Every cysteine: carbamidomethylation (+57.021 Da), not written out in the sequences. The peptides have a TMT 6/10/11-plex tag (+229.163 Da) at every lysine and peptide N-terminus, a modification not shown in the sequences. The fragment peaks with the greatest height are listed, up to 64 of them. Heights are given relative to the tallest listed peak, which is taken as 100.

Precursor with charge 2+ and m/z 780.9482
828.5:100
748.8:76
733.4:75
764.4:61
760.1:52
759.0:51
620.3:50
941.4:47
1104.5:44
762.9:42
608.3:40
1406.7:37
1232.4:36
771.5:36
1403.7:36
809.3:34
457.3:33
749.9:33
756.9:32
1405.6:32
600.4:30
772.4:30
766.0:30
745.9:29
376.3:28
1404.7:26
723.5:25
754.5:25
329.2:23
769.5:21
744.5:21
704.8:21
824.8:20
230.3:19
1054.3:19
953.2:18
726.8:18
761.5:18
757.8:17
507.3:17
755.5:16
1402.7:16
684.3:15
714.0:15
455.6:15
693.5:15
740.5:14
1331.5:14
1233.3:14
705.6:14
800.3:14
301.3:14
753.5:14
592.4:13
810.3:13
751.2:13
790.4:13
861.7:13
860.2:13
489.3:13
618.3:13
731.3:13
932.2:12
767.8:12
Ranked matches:
* VQYLGYTMK: 99%
Cleavages seen: 8 of 8
Protein match: Terminal uridylyltransferase 4 (TUT4, Q5TAX3)
Location: 1095-1103
Organism: Homo sapiens
Neutral mass: 1559.882 Da
Fragment annotation: 301.3 -> a1 | 329.2 -> b1 | 376.3 -> y1 | 457.3 -> b2 | 489.3 -> y2-H2O | 507.3 -> y2 | 592.4 -> a3 | 608.3 -> y3 | 620.3 -> b3 | 733.4 -> b4 | 771.5 -> y4 | 790.4 -> b5 | 828.5 -> y5 | 941.4 -> y6 | 1104.5 -> y7

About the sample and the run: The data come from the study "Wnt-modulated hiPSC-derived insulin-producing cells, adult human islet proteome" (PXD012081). Sample source (organism): Homo sapiens. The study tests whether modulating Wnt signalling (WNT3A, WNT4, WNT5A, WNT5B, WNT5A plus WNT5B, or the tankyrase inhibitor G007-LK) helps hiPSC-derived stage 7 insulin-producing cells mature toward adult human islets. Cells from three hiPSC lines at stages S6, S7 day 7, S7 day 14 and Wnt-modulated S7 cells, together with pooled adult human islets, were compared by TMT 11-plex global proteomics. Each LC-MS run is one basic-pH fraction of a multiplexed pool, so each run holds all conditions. Conditions of this sample: run type: fraction series; material: hiPSC-derived pancreatic endocrine cells and adult pancreatic islets (mixed in TMT pool); extract: basic pH reversed-phase peptide fraction. The proteins underwent trypsin digestion. Precursors were fragmented using CID; instrument: Orbitrap Fusion. Expect fragment mass errors of up to 0.5 m/z.